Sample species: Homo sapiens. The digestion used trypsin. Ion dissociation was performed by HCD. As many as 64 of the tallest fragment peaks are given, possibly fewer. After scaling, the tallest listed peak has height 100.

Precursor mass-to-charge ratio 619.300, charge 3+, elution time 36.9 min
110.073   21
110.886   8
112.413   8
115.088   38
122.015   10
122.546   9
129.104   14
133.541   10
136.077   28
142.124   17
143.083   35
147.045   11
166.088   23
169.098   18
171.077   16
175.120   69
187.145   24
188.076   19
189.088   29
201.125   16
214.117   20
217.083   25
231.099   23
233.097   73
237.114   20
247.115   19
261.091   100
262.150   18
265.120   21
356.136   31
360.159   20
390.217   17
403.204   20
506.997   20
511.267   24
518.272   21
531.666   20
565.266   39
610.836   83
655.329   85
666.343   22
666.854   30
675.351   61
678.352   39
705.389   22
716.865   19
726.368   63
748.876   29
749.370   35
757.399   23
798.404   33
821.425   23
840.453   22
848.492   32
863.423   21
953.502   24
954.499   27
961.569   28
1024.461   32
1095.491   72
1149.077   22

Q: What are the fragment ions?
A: 175.120 (y1 +R), 262.150 (y2 +S), 390.217 (y3 +Q), 518.272 (y4 +Q), 655.329 (y5 +H), 726.368 (y6 +A), 953.502 (y8 +NL), 610.836 (y11(2+) +GPL), 675.351 (y12(2+) +E), 748.876 (y13(2+) +M[+15.9949]), 798.404 (y14(2+) +V), 261.091 (b2 +ME), 360.159 (b3 +V), 821.425 (y7-H2O), 666.343 (y12-H2O(2+)), 233.097 (a2), 110.073 (Imm-H), 749.370 (y13(2+) 13C), 954.499 (y8 13C)

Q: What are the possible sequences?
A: {"MEVM[+15.9949]EGPLNLAHQQSR": "almost certain"}